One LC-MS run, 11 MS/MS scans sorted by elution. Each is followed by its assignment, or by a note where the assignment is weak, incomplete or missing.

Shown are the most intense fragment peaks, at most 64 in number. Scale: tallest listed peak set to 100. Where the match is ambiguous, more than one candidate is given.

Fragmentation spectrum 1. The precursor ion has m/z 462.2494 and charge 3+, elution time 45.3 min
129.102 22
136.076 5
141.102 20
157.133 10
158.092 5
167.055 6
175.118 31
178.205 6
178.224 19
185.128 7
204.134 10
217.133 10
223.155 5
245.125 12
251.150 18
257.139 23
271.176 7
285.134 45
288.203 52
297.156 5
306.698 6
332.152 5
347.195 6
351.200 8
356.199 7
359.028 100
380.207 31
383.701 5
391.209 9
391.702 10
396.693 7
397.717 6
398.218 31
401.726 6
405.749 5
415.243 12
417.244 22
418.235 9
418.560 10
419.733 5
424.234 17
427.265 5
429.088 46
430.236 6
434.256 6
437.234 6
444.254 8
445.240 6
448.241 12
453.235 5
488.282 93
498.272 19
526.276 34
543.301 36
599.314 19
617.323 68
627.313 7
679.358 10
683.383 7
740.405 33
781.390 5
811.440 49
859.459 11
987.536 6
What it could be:
- HFLQK(+114.04)EAELR: 0.99
Mods: a diglycine remnant of ubiquitin on K5; Precursor mass error: +0.3 ppm
Peak identities:
y1-NH3+ 158.092
y1+ 175.118
a2+ 257.139
y2-NH3+ 271.176
b2+ 285.134
y2+ 288.203
b3-H2O+ 380.207
b3+ 398.218
y3+ 417.244
y6++ 430.236
y4+ 488.282
b4+ 526.276
y5-H2O+ 599.314
y5+ 617.323
y6+ 859.459

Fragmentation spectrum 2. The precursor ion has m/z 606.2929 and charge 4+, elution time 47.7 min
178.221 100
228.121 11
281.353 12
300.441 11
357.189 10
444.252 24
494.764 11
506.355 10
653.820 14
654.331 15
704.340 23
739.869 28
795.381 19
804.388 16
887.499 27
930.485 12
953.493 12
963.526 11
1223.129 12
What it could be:
- NK(+114.04)TEDLEATSEHFK(+114.04)TTSQK: 0.40
Peak identities:
b2+ 357.189
y10++ 653.820
y11++ 704.340
y12++ 739.869
y13-H2O++ 795.381
y13++ 804.388
y7+ 953.493

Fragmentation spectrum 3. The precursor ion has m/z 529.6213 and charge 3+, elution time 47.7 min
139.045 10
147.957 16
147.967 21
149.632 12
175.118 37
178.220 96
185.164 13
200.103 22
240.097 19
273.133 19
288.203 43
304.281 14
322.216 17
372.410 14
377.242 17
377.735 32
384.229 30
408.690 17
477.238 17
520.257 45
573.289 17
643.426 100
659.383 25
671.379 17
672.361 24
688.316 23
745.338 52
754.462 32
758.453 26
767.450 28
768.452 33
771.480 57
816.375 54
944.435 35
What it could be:
- EVESNGSLQK(+114.04)LIR: 0.70
Peak identities:
y1+ 175.118
y2+ 288.203
y4++ 322.216
y5-NH3++ 377.735
y4+ 643.426
y5-NH3+ 754.462
y5+ 771.480
b8+ 816.375
b9+ 944.435

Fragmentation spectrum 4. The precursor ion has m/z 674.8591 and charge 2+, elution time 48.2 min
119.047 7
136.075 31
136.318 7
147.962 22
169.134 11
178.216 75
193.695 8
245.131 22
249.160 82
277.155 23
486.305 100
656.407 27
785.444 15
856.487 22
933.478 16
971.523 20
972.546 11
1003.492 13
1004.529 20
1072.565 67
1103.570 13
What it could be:
- YITDAEGLPK(+114.04)K: 0.90
- YITDAEGLPKK(+114.04): 0.10
Same sequence; the site is what is uncertain.
Mods: a diglycine remnant of ubiquitin on K10; Precursor mass error: +0.2 ppm
Peak identities for the leading candidate:
imm(Y) 136.075
a2+ 249.160
b2+ 277.155
y3+ 486.305
y5+ 656.407
y6+ 785.444
y7+ 856.487
y8+ 971.523
y9+ 1072.565

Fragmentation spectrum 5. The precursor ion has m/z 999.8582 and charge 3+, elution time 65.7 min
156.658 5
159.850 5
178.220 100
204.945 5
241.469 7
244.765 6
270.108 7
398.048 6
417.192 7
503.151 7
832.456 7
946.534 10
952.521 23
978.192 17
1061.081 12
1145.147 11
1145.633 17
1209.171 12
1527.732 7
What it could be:
- GM(+15.99)EFVQGLSKPGRPHQWVFPK(+114.04)DVVK isolated at M+1: 0.50
- GM(+15.99)EFVQGLSKPGRPHQWVFPKDVVK(+114.04) isolated at M+1: 0.10
Same sequence; the site is what is uncertain.
Peak identities for the leading candidate:
b3-CH4SO+ 270.108
y7+ 946.534
y15++ 952.521
prec-CH4SO+++ 978.192
y19++ 1145.147
y20++ 1209.171

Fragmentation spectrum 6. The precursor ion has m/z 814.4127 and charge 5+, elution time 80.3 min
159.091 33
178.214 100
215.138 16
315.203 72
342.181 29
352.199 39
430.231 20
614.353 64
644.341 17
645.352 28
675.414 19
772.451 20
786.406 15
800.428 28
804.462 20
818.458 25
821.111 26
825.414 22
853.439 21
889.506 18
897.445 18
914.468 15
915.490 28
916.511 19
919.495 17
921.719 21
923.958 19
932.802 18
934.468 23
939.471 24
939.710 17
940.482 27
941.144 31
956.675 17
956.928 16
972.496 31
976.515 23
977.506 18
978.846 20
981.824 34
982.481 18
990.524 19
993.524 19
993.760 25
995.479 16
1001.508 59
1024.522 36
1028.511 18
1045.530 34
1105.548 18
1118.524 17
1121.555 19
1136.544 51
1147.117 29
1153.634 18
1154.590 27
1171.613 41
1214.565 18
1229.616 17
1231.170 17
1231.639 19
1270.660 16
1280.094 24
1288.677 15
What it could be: no confident match

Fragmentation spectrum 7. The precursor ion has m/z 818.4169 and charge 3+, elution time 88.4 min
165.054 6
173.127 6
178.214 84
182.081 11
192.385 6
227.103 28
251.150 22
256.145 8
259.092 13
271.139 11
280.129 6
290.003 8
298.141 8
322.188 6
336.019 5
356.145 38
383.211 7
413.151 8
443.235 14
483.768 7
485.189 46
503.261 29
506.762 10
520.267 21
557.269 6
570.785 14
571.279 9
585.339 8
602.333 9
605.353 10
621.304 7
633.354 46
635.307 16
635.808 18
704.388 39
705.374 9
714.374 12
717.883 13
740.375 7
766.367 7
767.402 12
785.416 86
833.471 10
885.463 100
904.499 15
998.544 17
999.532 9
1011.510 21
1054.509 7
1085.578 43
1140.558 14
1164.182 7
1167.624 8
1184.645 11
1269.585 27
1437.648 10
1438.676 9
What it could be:
- LK(+114.04)AASEAPEEEVSLPWVHLAY: 0.99
Mods: a diglycine remnant of ubiquitin on K2; Precursor mass error: +0.6 ppm
Peak identities:
y1+ 182.081
internal PE 227.103
internal HL 251.150
internal EE 259.092
internal EAP-H2O 280.129
internal EAP 298.141
internal HLA 322.188
internal PEE 356.145
internal PWV 383.211
y7++ 443.235
internal PEEE 485.189
y4+ 503.261
internal PWVH 520.267
b10++ 570.785
b5+ 585.339
y5+ 602.333
internal PWVHL 633.354
b11++ 635.307
b11++ M+1 635.808
internal PWVHLA 704.388
b6+ 714.374
b7-H2O+ 767.402
b7+ 785.416
y7+ 885.463
y8+ 998.544
b9+ 1011.510
y9+ 1085.578
b10+ 1140.558
y10+ 1184.645
b11+ 1269.585
b13-NH3+ 1438.676

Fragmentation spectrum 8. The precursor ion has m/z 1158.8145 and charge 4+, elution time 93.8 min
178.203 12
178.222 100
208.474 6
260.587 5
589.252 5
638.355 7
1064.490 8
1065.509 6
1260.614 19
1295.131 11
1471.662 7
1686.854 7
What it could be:
- ERPAAIPIEIK(+114.04)SIDDTSNFDDFPESDILQPVPNTTEPDYK isolated at M+1: 0.60
Peak identities:
b6+ 638.355
y9+ 1064.490
y11+ 1260.614
b22++ 1295.131

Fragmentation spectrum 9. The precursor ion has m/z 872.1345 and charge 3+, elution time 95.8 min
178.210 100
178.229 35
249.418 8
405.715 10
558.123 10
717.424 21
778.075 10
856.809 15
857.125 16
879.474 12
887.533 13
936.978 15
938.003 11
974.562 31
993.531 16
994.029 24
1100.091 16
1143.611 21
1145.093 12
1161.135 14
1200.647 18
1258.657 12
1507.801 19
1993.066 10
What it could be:
- VDLSNVLDLHAFDSLSGISLQK(+114.04)K isolated at M+1: 0.70
- VDLSNVLDLHAFDSLSGISLQKK(+114.04) isolated at M+1: 0.15
Same sequence; the site is what is uncertain.
Peak identities for the leading candidate:
y5+ 717.424
y15++ 879.474
y7+ 887.533
y16++ 936.978
y8+ 974.562
y17++ 993.531
y17++ M+1 994.029
y19++ 1100.091
y20++ 1143.611
y13+ 1507.801

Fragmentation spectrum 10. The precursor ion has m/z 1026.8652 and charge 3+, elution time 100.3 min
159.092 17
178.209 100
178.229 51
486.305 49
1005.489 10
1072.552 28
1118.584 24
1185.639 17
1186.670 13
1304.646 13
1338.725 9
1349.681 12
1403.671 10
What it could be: no peptide assigned

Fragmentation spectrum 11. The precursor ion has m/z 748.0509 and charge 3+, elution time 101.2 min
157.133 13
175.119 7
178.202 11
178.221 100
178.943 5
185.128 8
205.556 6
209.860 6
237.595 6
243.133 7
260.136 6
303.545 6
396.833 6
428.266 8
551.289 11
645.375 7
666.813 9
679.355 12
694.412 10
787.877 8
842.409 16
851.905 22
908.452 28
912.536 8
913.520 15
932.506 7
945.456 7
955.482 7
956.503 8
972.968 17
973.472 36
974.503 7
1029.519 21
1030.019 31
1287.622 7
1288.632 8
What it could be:
- ALLELQLEPEELYQTFQR, carrying a sodium ion in place of a proton (+21.982 Da) at an undetermined site: 0.90
Peak identities:
a2+ 157.133
y1+ 175.119
b2+ 185.128
y4+ 551.289
y10++ 666.813
y5+ 679.355
y12++ 787.877
y6+ 842.409
y13++ 851.905
y14++ 908.452
y7+ 955.482
y15++ 972.968
y15++ M+1 973.472
y16++ 1029.519
y16++ M+1 1030.019
b11+ 1287.622
b11+ M+1 1288.632

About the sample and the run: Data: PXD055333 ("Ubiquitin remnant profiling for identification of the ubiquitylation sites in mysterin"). This sample is of Homo sapiens origin. Recorded for this sample: strain: HEK293T; material: cells; genotype: mysterin RZ finger mutant (H4509A) overexpression; extract: K-ε-GG ubiquitin remnant peptide enrichment. Proteolysis was carried out with trypsin. Which instrument and fragmentation? Orbitrap Fusion Lumos and HCD.